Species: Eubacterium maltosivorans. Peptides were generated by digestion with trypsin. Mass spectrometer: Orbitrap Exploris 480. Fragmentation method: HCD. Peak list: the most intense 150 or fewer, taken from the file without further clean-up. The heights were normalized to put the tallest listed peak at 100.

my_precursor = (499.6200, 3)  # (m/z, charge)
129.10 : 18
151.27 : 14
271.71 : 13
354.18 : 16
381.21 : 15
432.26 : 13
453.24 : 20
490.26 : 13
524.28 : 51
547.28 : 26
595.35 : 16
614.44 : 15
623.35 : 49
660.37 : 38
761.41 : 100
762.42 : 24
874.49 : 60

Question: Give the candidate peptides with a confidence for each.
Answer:
1) PQGAVAVITIDREK (99%)

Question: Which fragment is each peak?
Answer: y6 (761.41); y7 (874.49); b6 (524.28); b7 (623.35); y5 (660.37); y4 (547.28); y6 isotope (762.42); b5 (453.24); y1-H2O (129.10); b4 (354.18); y6^2+ (381.21); y3 (432.26)

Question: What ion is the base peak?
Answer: Identity of m/z 761.41: y6 - the last 6 residues (TIDREK), charge 1+.

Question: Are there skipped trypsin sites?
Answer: Yes, 1: after R12.